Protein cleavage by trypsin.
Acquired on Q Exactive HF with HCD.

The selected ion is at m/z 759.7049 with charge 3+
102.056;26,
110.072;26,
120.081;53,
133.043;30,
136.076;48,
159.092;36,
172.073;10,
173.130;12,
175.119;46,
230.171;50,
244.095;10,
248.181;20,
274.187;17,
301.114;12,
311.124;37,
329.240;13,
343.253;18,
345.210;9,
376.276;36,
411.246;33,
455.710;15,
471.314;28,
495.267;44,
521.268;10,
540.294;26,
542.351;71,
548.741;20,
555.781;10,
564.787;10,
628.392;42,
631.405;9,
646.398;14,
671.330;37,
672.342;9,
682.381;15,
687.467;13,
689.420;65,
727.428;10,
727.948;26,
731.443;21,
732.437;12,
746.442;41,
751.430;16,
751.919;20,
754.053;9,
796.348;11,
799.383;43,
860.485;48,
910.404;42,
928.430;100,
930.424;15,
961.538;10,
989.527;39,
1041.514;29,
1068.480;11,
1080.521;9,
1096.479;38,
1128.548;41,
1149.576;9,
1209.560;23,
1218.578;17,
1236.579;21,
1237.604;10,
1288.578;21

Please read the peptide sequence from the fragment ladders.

Precursor record: m/z 759.7049 | charge 3+ | neutral mass 2276.093 Da.

With water plus a proton (19.018) as the starting point, the y ladder from the C-terminus reads:
y1 175.119: +156.101 = R
y2 274.187: +99.068 = V
y3 411.246: +137.059 = H
y4 540.294: +129.048 = E
y5 671.330: +131.036 = M
y6 799.383: +128.053 = Q
y7 928.430: +129.047 = E
y8 1041.514: +113.084 = L/I
y9 1128.548: +87.034 = S
y10 1288.578: +160.030 = C(+57.02)
Interval from the last y ion to the full peptide (MH+): 988.52 = a gap, not read here

b ladder from the N-terminus, baseline proton = 1.007:
b1 343.253: +342.246 = L/I with the terminal +229.16
b2 471.314: +128.061 = Q
b3 542.351: +71.037 = A
b4 689.420: +147.069 = F
b5 746.442: +57.022 = G
b6 860.485: +114.043 = N
b7 989.527: +129.042 = E
b9 1236.579: +247.052 = perhaps C(+57.02) + S (order unknown)

The matched sequence, [+229.1629]-LQAFGNEC[+57.0215]SIEQMEHVR, has a theoretical mass of 2276.088 Da. The masses do not tell L from I, so that choice is not read from the ladders.

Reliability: very high
What each peak is: 175.119 [y1], 274.187 [y2], 411.246 [y3], 540.294 [y4], 671.330 [y5], 799.383 [y6], 928.430 [y7], 1041.514 [y8], 1128.548 [y9], 1288.578 [y10], 343.253 [b1], 471.314 [b2], 542.351 [b3], 689.420 [b4], 746.442 [b5], 860.485 [b6], 989.527 [b7], 1236.579 [b9], 455.710 [y7-H2O++], 1218.578 [b9-H2O], 172.073 [int(GN)], 244.095 [int(NE)], 301.114 [int(GNE)], 102.056 [imm. E], 110.072 [imm. H], 120.081 [imm. F], 133.043 [imm. C(cam)], 230.171 [whole tag]